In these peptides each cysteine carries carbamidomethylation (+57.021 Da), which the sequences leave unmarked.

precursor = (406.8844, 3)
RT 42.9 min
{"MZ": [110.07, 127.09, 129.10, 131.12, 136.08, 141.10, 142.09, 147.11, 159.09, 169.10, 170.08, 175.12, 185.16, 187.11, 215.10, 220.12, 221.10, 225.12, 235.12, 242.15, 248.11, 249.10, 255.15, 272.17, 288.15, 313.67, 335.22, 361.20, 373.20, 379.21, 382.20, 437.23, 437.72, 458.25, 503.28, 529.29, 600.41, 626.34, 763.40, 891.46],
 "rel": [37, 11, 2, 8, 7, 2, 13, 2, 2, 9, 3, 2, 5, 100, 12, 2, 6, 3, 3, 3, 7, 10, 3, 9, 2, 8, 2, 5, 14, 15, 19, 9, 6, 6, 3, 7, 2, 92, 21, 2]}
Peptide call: DVLQHPAWPR (confident, 99%)
Modified residues: none | Chemical formula: C56H83N17O14 | Error: +0.7 ppm | Cleavages seen: 8 of 9 | Neutral mass: 1217.631 Da
Peaks accounted for: 110.07 H immonium | 141.10 int(PA-CO) | 159.09 W immonium | 169.10 int(PA) | 175.12 y1 | 187.11 a2 | 215.10 b2 | 235.12 int(HP) | 242.15 int(LQ) | 255.15 y2-NH3 | 272.17 y2 | 313.67 y5++ | 379.21 int(LQH) | 382.20 y6++ | 437.72 y7-NH3++ | 458.25 y3 | 529.29 y4 | 626.34 y5 | 763.40 y6 | 891.46 y7

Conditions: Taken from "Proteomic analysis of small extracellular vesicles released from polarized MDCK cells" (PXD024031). The biological source of the sample is Canis lupus familiaris. Serum-free media cleared by stepwise centrifugation and 0.22 µm filtration; sEVs pelleted by ultracentrifugation (P100); TCA precipitation; DTT/iodoacetic acid; trypsin; SCX and C18 tip cleanup; EASY-nLC 1200 with Q Exactive Plus, data-dependent MS/MS. Sample details: strain: MDCK; material: small extracellular vesicles (100,000 g pellet) from conditioned medium; medium: culture medium without fetal bovine serum. Proteins were cut into peptides with trypsin.